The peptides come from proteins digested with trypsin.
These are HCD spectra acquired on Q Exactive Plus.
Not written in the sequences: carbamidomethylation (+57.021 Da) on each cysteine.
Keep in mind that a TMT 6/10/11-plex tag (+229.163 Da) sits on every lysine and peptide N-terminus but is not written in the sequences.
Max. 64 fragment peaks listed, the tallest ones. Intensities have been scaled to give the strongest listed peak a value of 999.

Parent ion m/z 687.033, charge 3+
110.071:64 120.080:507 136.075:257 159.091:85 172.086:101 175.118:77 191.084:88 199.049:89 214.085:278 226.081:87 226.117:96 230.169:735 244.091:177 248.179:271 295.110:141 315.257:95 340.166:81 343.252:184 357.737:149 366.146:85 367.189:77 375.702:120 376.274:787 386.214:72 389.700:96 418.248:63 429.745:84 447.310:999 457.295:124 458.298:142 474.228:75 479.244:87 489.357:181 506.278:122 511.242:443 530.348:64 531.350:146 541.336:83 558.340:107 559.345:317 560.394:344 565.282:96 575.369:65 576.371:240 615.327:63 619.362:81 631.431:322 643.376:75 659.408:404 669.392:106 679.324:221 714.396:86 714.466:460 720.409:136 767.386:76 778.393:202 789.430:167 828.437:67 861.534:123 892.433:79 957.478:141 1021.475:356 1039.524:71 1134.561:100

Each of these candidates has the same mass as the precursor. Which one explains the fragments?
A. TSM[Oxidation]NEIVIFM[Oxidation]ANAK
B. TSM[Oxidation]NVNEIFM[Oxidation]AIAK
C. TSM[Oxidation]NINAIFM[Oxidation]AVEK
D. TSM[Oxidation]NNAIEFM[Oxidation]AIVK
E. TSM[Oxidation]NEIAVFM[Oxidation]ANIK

Choice B (TSM[Oxidation]NVNEIFM[Oxidation]AIAK). Ion types: b and y; matched: 5 for A, 11 for B, 4 for C, 4 for D and 5 for E.

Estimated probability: 0.99
Fragment annotation:
120.08 imm F
230.17 whole tag
366.15 internal FM[Oxidation]A
376.27 y1+
418.25 b2+
447.31 y2+
560.39 y3+
565.28 b3+
615.33 b4-CH4SO+
631.43 y4+
679.32 b4+
714.40 b5-CH4SO+
714.47 y5-CH4SO+
778.39 b5+
828.44 b6-CH4SO+
861.53 y6-CH4SO+
892.43 b6+
957.48 b7-CH4SO+
1021.48 b7+
1134.56 b8+